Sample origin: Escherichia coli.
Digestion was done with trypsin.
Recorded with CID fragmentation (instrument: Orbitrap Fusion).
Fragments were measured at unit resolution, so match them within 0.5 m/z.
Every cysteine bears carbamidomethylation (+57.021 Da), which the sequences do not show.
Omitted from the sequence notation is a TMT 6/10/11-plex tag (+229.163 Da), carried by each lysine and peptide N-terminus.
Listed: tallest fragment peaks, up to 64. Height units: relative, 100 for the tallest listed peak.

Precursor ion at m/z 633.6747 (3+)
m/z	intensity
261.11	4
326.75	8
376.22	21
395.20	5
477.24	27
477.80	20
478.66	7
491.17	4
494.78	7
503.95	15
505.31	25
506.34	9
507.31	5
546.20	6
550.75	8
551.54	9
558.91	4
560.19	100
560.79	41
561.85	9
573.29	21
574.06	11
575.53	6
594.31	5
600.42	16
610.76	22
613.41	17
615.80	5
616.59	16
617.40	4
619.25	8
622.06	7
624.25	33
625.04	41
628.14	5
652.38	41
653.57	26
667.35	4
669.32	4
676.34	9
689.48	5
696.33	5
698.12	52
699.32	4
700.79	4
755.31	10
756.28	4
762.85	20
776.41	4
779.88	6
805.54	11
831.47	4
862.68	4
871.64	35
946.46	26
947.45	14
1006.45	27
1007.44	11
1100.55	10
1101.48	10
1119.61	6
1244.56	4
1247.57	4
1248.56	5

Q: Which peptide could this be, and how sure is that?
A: MLVEEDPGFFEK
Conf.: high

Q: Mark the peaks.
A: 376.22 [y1], 505.31 [y2], 652.38 [y3], 326.75 [y3(2+)], 477.24 [y6(2+)], 573.29 [b3], 831.47 [b5], 946.46 [b6], 1100.55 [b8], 550.75 [b8(2+)], 1247.57 [b9], 624.25 [b9(2+)], 698.12 [b10(2+)], 762.85 [b11(2+)], 506.34 [y2 13C], 947.45 [b6 13C]

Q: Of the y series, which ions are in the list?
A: y1, y2, y3 and y6.